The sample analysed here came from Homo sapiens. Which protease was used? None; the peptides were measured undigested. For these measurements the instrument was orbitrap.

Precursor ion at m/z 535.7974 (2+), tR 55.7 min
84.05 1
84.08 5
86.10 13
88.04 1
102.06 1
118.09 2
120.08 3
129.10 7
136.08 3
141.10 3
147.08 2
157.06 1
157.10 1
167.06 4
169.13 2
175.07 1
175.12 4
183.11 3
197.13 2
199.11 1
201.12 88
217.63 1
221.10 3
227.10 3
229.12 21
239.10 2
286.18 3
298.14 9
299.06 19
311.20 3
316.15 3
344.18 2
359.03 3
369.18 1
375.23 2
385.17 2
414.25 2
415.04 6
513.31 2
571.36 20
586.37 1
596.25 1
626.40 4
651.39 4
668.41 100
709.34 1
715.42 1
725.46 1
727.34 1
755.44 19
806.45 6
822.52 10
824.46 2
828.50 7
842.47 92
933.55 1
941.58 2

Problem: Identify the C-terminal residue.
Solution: Residue: arginine (R).

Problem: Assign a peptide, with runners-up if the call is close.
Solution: DISSPPVLSR (firm)

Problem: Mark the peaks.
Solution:
- 86.10: Imm-L/I
- 88.04: a1
- 147.08: int. SS-CO
- 157.06: int. SS-H2O
- 169.13: int. PV-CO
- 175.07: int. SS
- 175.12: y1
- 197.13: int. PV
- 201.12: a2
- 229.12: b2
- 286.18: y5++
- 298.14: b3-H2O
- 316.15: b3
- 369.18: int. SSPP
- 375.23: y3
- 385.17: b4-H2O
- 571.36: y5
- 651.39: y6-NH3
- 668.41: y6
- 755.44: y7
- 824.46: y8-H2O
- 842.47: y8

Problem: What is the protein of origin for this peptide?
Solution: Integrator complex subunit 14 (INTS14, Q96SY0), residues 261 to 270.